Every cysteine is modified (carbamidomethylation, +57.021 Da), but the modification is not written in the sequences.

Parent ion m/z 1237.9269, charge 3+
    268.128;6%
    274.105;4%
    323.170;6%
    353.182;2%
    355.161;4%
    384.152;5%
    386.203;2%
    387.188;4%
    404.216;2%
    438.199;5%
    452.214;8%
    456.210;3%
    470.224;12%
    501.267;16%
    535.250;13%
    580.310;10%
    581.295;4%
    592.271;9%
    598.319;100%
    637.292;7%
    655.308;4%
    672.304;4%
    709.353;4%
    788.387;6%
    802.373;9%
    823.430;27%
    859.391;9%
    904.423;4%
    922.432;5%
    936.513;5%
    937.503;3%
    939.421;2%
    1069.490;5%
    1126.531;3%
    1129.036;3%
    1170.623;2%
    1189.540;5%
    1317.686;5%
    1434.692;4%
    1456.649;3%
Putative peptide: TGDAGPVGPP(+15.99)GPP(+15.99)GP(+15.99)PGP(+15.99)PGPPSAGFDFSFLPQPPQEK
Estimated confidence: 25%
Other candidates: none
Precursor neutral mass: 3710.759 Da
Fragment ions: 268.128 internal GPP(+15.99) | 274.105 b3 | 323.170 internal PQP | 353.182 internal PPSA | 355.161 internal PQE | 384.152 b5-H2O | 386.203 y3-H2O | 387.188 y3-NH3 | 404.216 y3 | 438.199 internal P(+15.99)GPP(+15.99)G | 452.214 internal PPQE | 501.267 y4 | 535.250 internal PP(+15.99)GPP(+15.99)G | 580.310 y5-H2O | 581.295 y5-NH3 | 598.319 y5 | 637.292 b8-H2O | 655.308 b8 | 709.353 y6-NH3 | 823.430 y7 | 904.423 b11-H2O | 922.432 b11 | 936.513 y8 | 1170.623 y10 | 1189.540 b14 | 1317.686 y11 | 1456.649 b17

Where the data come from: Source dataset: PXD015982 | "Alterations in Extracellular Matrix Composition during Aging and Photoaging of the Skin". This one is from Homo sapiens. Sample details: material: skin, forearm (sun-exposed); extract: insoluble ECM fraction (CNBr digest). Enzyme: trypsin. Peptides were fragmented with HCD and the spectra were recorded on LTQ Orbitrap Velos.